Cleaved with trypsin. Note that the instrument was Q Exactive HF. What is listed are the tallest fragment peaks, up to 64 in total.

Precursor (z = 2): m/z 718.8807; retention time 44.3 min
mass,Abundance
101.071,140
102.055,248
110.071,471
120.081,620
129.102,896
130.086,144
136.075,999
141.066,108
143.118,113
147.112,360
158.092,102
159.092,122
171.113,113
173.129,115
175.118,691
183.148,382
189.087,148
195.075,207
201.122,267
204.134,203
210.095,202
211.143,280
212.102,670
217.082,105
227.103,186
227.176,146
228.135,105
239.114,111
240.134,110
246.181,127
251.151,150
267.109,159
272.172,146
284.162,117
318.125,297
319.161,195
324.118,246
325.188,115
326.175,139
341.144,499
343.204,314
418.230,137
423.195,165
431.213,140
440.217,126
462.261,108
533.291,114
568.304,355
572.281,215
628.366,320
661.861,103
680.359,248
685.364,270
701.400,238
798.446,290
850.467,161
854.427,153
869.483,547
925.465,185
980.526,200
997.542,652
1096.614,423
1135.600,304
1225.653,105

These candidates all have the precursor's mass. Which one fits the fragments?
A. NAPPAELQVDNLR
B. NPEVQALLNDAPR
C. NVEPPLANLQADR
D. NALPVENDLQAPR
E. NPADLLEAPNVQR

Choice B (NPEVQALLNDAPR).

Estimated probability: 0.99
Fragment assignments: y1 = 175.118, y2 = 272.172, y3 = 343.204, y5 = 572.281, y6 = 685.364, y7 = 798.446, y8 = 869.483, y9 = 997.542, y10 = 1096.614, y11 = 1225.653, y12²⁺ = 661.861, b2 = 212.102, b3 = 341.144, b4 = 440.217, y1-NH3 = 158.092, y9-NH3 = 980.526, b2-NH3 = 195.075, b3-NH3 = 324.118, b4-NH3 = 423.195, imm Q = 101.071, imm E = 102.055